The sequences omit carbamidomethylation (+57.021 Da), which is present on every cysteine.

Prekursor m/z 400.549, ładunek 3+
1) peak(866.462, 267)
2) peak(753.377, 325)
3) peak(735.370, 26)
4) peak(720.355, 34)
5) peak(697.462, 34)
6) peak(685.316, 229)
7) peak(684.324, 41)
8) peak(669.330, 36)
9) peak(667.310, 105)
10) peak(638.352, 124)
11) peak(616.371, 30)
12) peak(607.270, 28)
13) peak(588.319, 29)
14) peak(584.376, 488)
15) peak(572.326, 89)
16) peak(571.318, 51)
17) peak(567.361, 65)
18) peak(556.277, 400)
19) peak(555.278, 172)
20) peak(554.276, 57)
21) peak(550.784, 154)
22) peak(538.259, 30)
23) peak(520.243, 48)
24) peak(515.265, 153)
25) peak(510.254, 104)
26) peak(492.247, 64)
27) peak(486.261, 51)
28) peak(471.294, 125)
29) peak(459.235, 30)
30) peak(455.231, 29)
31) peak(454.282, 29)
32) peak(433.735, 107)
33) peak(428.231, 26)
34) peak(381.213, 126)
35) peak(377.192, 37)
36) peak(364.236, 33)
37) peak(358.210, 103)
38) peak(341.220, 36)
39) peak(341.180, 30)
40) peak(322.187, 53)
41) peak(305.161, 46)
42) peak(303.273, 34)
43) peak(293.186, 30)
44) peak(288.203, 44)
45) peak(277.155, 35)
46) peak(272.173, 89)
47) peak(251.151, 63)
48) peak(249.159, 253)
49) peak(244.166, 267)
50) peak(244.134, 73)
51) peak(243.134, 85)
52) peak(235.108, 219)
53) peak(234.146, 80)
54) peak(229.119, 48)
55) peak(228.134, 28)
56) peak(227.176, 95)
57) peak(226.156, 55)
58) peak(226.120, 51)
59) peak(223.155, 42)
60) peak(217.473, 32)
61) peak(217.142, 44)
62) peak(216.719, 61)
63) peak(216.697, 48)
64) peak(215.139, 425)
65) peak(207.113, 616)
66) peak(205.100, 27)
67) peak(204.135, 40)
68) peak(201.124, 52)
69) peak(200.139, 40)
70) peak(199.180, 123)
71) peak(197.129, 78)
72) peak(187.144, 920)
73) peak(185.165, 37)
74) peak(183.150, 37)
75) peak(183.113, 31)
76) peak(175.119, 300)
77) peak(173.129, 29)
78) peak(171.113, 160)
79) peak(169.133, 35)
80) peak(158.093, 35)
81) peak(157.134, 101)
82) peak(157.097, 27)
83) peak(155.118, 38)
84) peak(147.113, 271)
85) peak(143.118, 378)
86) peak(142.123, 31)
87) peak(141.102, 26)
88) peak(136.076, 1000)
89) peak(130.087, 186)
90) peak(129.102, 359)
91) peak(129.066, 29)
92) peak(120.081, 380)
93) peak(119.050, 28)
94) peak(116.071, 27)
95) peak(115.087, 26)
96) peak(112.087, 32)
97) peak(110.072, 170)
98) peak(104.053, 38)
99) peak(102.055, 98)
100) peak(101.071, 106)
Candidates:
1) VAYLDKEFSK	very strong
Chemical formula: C56H86N12O17
Share of listed intensity explained: 37%
Bond coverage: 9 of 9
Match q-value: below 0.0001
Source protein: GRIP1-associated protein 1 (GRIPAP1, Q4V328)
Residues: 45-54
Species: Homo sapiens
Precursor neutral mass: 1198.625 Da
Order taken from the database: none
Matched peaks: 147.113 [y1]; 234.146 [y2]; 381.213 [y3]; 510.254 [y4]; 638.352 [y5]; 753.377 [y6]; 377.192 [y6^2+]; 866.462 [y7]; 433.735 [y7^2+]; 515.265 [y8^2+]; 550.784 [y9^2+]; 171.113 [b2]; 129.102 [y1-H2O]; 130.087 [y1-NH3]; 492.247 [y4-H2O]; 735.370 [y6-H2O]; 143.118 [a2]; 520.243 [int(DKEF)]; 102.055 [E immonium]; 120.081 [F immonium]; 136.076 [Y immonium]

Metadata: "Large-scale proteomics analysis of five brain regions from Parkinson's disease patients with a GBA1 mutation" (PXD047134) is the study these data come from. Organism: Homo sapiens. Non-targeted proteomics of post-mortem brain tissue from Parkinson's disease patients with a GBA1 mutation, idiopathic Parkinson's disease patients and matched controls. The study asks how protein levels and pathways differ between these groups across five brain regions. Proteolysis: trypsin. The spectra come from Q Exactive HF, and fragmentation was by HCD.